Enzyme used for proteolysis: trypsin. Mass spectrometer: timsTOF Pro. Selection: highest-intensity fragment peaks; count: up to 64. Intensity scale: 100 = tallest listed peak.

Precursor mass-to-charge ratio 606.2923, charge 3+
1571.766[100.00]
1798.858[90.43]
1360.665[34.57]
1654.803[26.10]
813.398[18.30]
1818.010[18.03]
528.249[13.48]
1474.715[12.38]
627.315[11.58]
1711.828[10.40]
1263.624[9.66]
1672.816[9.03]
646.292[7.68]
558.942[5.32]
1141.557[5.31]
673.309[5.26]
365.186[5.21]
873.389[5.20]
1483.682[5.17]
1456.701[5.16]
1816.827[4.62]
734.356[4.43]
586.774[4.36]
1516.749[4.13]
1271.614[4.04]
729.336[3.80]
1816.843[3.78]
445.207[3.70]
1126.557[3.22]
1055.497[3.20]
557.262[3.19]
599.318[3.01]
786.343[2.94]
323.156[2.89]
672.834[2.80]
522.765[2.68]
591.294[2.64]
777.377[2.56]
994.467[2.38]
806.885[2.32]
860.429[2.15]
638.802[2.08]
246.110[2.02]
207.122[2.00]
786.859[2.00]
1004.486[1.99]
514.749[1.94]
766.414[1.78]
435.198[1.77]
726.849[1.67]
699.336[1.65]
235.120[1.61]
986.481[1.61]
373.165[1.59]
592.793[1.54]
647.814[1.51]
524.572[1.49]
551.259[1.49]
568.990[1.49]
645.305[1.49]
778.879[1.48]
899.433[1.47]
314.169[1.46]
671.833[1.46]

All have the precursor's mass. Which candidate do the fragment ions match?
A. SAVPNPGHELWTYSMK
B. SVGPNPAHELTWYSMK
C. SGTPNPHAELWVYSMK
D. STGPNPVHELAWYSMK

C: SGTPNPHAELWVYSMK. The number of matched b and y ions is 5 for A, 5 for B, 13 for C and 9 for D.

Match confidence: 0.99
Marked peaks:
1571.766 y13
1360.665 y11
1654.803 y14-H2O
813.398 y6
528.249 y4
1474.715 y12
627.315 y5
1711.828 y15-H2O
1263.624 y10
1672.816 y14
646.292 int PNPHAE
673.309 b7-H2O
365.186 y3
873.389 b9-H2O
1456.701 y12-H2O
586.774 b11-H2O 2+
1271.614 b12-H2O
729.336 y12-NH3 2+
1126.557 y9
777.377 y13-H2O 2+
246.110 b3
207.122 int PH-CO
1004.486 b10
435.198 int PHAE
726.849 b13 2+
235.120 int PH
986.481 b10-H2O
373.165 b8-NH3 2+
314.169 int AEL
671.833 y11-H2O 2+